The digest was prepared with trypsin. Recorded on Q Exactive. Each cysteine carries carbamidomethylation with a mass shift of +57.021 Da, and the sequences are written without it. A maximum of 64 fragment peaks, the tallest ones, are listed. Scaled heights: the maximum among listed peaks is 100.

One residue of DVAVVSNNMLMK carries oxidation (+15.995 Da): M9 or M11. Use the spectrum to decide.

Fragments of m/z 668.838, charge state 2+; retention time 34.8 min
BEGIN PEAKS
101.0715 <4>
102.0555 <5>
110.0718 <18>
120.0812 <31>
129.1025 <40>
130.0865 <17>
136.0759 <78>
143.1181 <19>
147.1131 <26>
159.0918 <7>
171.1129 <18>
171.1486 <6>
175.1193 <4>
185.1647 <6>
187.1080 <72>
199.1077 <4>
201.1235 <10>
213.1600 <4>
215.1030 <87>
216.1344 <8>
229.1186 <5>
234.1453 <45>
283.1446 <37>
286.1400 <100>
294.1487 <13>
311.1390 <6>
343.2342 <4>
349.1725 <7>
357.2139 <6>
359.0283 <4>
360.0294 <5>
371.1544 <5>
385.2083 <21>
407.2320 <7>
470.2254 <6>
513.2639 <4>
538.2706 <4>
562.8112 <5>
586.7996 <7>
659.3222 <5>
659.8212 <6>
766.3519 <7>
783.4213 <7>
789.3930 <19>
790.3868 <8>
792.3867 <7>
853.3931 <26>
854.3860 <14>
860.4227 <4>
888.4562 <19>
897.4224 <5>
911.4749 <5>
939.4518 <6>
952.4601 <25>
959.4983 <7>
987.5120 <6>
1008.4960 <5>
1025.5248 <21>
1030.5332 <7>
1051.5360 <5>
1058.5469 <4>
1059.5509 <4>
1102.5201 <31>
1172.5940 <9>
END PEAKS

The ion evidence from y2 at 294.1487 and y3 at 407.2320 matches a modified M11 and not a modification on M9. Modification site M11, peptide DVAVVSNNMLM[Oxidation]K.

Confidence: near certain
Ion assignments: 286.1400 is b3; 215.1030 is b2; 187.1080 is a2; 129.1025 is y1-18; 147.1131 is y1; 853.3931 is y7; 952.4601 is y8; 385.2083 is b4; 143.1181 is internal VA-28; 789.3930 is y7-64; 888.4562 is y8-64; 171.1129 is internal VA; 130.0865 is y1-17; 294.1487 is y2; 407.2320 is y3; 766.3519 is y6; 357.2139 is a4; 1051.5360 is y9; 343.2342 is y3-64; 538.2706 is y4